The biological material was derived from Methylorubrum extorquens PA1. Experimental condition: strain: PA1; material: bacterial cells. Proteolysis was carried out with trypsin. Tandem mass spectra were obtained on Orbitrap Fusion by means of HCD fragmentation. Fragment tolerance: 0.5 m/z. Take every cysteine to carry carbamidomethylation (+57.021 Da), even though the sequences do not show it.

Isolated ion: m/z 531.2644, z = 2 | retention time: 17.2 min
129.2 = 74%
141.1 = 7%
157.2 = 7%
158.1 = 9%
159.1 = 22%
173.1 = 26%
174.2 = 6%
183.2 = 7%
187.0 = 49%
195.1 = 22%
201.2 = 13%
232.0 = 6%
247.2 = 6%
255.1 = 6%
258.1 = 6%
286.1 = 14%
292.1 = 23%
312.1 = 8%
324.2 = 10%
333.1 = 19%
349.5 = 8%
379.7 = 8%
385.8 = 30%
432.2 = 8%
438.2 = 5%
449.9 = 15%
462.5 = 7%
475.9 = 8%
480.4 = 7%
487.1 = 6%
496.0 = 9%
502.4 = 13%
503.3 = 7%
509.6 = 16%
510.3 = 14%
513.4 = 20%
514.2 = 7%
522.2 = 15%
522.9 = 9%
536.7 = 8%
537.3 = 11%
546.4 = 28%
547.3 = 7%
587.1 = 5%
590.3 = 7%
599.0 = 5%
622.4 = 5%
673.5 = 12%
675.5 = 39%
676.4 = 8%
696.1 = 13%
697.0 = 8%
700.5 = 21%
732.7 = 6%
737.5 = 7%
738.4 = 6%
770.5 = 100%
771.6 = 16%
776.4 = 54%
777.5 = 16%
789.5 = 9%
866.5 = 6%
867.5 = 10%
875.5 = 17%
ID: GEVTENVGTR
How sure: confident
Runners-up: none in contention
Modified residues: none
Molecular formula: C42H72N14O18
Precursor error: -0.6 ppm
Neutral mass: 1060.514 Da
Residues whose order the peaks leave open: G1-E2, G8-R10
Fragment assignments:
129.2 = 74% unknown
141.1 = 7% unknown
157.2 = 7% y1-18
158.1 = 9% y1-17
159.1 = 22% a2
173.1 = 26% unknown
174.2 = 6% unknown
183.2 = 7% unknown
187.0 = 49% b2
195.1 = 22% unknown
201.2 = 13% unknown
232.0 = 6% unknown
247.2 = 6% unknown
255.1 = 6% unknown
258.1 = 6% unknown
286.1 = 14% b3
292.1 = 23% unknown
312.1 = 8% unknown
324.2 = 10% unknown
333.1 = 19% y3
349.5 = 8% unknown
379.7 = 8% unknown
385.8 = 30% unknown
432.2 = 8% y4
438.2 = 5% y8^2+
449.9 = 15% unknown
462.5 = 7% unknown
475.9 = 8% unknown
480.4 = 7% unknown
487.1 = 6% unknown
496.0 = 9% unknown
502.4 = 13% unknown
503.3 = 7% unknown
509.6 = 16% unknown
510.3 = 14% unknown
513.4 = 20% unknown
514.2 = 7% unknown
522.2 = 15% prec-18^2+
522.9 = 9% unknown
536.7 = 8% unknown
537.3 = 11% unknown
546.4 = 28% y5
547.3 = 7% y5 isotope
587.1 = 5% unknown
590.3 = 7% unknown
599.0 = 5% unknown
622.4 = 5% unknown
673.5 = 12% unknown
675.5 = 39% y6
676.4 = 8% y6 isotope
696.1 = 13% unknown
697.0 = 8% unknown
700.5 = 21% unknown
732.7 = 6% unknown
737.5 = 7% unknown
738.4 = 6% unknown
770.5 = 100% unknown
771.6 = 16% unknown
776.4 = 54% y7
777.5 = 16% y7 isotope
789.5 = 9% unknown
866.5 = 6% unknown
867.5 = 10% unknown
875.5 = 17% y8